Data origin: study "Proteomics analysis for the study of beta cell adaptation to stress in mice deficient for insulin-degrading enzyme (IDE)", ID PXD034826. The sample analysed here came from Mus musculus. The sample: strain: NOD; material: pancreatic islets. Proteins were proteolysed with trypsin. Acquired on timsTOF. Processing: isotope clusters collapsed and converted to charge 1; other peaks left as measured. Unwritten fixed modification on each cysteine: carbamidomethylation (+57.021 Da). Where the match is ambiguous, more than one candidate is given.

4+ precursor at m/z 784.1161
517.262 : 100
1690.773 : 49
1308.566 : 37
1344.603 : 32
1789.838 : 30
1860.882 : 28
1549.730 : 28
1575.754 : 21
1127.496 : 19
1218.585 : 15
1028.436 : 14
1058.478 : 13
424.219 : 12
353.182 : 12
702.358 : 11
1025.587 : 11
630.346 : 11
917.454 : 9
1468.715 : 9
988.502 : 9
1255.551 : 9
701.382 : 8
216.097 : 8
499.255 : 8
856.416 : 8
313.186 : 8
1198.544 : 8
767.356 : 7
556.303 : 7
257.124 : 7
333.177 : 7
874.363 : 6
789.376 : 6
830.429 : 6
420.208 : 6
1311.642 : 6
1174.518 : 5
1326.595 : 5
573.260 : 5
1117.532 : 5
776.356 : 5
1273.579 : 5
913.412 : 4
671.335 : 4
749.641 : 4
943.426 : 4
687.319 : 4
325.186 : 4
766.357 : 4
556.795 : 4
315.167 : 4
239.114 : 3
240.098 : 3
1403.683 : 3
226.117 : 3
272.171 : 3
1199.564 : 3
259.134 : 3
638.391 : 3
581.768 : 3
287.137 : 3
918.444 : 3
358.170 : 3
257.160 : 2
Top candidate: AIQKDDGQSDSQAVDGDGKTEASEALPSEGK
Confidence: 99%
Next best: -
Molecular formula: C126H205N37O56
Bonds covered: 22 of 30
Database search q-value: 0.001
Source protein: Chromogranin-A (Chga, P26339)
Residues: 272-302
Measured neutral mass: 3132.435 Da
Fragment assignments:
y3: 333.177
y4: 420.208
y5: 517.262
y5(2+): 259.134
y6: 630.346
y7: 701.382
y8: 830.429
y9: 917.454
y10: 988.502
y11: 1117.532
y12: 1218.585
y14: 1403.683
y14(2+): 702.358
y16: 1575.754
y17: 1690.773
y18: 1789.838
y19: 1860.882
y30(4+): 766.357
b3: 313.186
b5: 556.303
b6: 671.335
b8: 856.416
b10: 1058.478
b11(2+): 573.260
b12: 1273.579
b13: 1344.603
y3-H2O: 315.167
y5-H2O: 499.255
b11-H2O: 1127.496
b12-H2O: 1255.551
b13-H2O: 1326.595
int(QS): 216.097
int(QK): 257.160
int(SQA): 287.137
int(GDGK): 358.170